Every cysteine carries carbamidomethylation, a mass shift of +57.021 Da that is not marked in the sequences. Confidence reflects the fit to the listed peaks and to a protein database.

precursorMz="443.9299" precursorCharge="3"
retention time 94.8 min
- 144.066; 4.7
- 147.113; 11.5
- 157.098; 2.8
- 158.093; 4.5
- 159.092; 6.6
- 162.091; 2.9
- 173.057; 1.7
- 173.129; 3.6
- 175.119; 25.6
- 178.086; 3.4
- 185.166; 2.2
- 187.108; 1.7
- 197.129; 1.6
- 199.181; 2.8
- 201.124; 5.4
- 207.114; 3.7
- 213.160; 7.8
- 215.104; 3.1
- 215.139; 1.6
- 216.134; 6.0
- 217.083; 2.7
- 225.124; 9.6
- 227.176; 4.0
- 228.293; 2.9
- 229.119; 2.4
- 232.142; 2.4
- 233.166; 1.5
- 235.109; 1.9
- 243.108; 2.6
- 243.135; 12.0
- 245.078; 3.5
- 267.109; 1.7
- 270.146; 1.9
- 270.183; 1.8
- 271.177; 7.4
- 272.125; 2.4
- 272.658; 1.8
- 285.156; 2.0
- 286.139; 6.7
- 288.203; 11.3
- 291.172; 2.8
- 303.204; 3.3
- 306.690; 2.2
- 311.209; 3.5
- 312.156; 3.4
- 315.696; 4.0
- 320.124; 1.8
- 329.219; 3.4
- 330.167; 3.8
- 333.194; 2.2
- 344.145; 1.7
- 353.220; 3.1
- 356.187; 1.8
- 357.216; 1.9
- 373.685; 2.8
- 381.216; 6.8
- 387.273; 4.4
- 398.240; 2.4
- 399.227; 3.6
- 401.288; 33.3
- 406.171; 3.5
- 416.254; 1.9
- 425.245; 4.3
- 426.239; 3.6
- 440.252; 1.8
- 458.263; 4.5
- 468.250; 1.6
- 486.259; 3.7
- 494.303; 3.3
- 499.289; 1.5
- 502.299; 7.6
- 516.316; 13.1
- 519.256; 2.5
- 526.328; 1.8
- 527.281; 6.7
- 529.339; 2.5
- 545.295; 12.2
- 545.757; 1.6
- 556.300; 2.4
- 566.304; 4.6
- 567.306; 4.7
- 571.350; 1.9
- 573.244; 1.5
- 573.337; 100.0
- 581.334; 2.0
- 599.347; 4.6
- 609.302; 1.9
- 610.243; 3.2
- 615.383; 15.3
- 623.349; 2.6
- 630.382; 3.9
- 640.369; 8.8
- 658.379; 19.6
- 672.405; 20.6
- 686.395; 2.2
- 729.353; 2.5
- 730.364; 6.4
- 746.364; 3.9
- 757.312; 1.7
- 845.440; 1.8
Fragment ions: 175.119 [y1 +R], 288.203 [y2 +I], 401.288 [y3 +L], 516.316 [y4 +D], 573.337 [y5 +G], 672.405 [y6 +V], 216.134 [b2 +SK], 329.219 [b3 +L], 458.263 [b4 +E], 545.295 [b5 +S], 658.379 [b6 +L], 158.093 [y1-NH3], 271.177 [y2-NH3], 499.289 [y4-NH3], 311.209 [b3-H2O], 440.252 [b4-H2O], 527.281 [b5-H2O], 640.369 [b6-H2O], 399.227 [b8-NH3++], 630.382 [a6], 157.098 [int(VG)], 173.057 [int(GD)], 173.129 [int(SL-CO)], 185.166 [int(LV-CO)], 199.181 [int(LI-CO)], 201.124 [int(SL)], 213.160 [int(LV)], 215.139 [int(LE-CO)], 217.083 [int(ES)], 225.124 [int(LE-H2O)], 227.176 [int(LI)], 229.119 [int(DL)], 243.135 [int(LE)], 270.183 [int(LVG)], 272.125 [int(VGD)], 286.139 [int(GDL)], 312.156 [int(LES-H2O)], 330.167 [int(LES)], 357.216 [int(SLVG)]
Proposed peptide: SKLESLVGDLIR
Conf.: 99%
Alternative assignments: none
Molecular formula: C58H104N16O19 | Theoretical neutral mass: 1328.7664 Da | Backbone bonds with an ion: 10 of 11 | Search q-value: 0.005 | Protein: Heat shock protein 70-5 (101742213, I6XKQ0) | Residues whose order the peaks leave open: S1-K2

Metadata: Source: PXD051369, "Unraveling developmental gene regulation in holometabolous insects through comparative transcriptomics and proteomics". Organism(s): Bombyx mori. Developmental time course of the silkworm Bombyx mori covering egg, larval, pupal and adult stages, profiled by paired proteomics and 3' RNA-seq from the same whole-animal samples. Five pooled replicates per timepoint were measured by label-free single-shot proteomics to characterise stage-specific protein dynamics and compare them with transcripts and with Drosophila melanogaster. Sample conditions: material: whole animal; time: pupa, day 3 post-pupation; stage: pupa. Enzyme: trypsin. Instrument = Orbitrap Exploris 480; fragmentation = HCD.